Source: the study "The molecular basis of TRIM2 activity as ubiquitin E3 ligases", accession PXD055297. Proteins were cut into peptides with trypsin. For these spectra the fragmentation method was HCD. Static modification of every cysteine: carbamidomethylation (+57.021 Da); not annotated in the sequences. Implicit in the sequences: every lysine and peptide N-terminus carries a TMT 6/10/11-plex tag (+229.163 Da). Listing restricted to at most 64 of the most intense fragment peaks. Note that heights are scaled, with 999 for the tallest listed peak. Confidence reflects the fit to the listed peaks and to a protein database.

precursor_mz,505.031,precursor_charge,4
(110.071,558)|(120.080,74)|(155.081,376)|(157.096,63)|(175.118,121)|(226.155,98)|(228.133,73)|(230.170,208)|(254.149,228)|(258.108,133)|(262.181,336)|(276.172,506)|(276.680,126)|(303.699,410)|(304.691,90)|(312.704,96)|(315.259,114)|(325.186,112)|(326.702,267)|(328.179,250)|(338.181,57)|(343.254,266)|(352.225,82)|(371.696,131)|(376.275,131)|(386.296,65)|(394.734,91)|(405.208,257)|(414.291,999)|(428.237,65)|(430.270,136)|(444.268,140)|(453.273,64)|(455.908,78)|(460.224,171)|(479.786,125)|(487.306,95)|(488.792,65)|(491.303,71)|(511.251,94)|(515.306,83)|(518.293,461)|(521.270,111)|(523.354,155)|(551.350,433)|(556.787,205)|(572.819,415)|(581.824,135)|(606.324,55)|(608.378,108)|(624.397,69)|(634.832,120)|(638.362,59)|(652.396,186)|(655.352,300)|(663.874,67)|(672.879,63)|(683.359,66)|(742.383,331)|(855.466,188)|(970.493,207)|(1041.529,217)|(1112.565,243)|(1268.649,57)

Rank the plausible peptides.
IAHTPGVAADLSHIETR [99%]

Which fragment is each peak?
414.291: b2, 110.071: immonium H, 518.293: y4, 551.350: b3, 572.819: b10-H2O²⁺, 155.081: int(PG), 742.383: y6, 655.352: y5, 326.702: b4²⁺, 343.254: b1, 405.208: y3, 328.179: y5²⁺, 1112.565: y10, 254.149: int(PGV), 1041.529: y9, 230.170: whole tag, 970.493: y8, 556.787: y10²⁺, 855.466: y7, 652.396: b4, 523.354: a3, 444.268: b7-H2O²⁺, 581.824: b10²⁺, 258.108: int(AAD), 371.696: y6²⁺, 479.786: b8-H2O²⁺, 175.118: y1, 634.832: y12²⁺, 315.259: a1, 325.186: int(PGVA), 521.270: y9²⁺, 511.251: int(PGVAAD), 394.734: b6-H2O²⁺, 515.306: b9-H2O²⁺, 455.908: y13³⁺, 228.133: int(GVA), 683.359: y13²⁺, 386.296: a2, 488.792: b8²⁺, 428.237: y7²⁺, 453.273: b7²⁺, 672.879: b12-H2O²⁺, 157.096: int(GV), 638.362: b11²⁺, 1268.649: y12, 338.181: int(LSH), 606.324: y11²⁺

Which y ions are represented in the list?
y1, y3, y4, y5, y6, y7, y8, y9, y10, y11, y12 and y13.

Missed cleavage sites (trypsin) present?
The peptide contains none.

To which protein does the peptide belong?
Malate dehydrogenase, mitochondrial (Mdh2, P08249, Mus musculus), residues 58 to 74.

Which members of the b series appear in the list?
b1, b2, b3, b4, b7, b8, b10 and b11.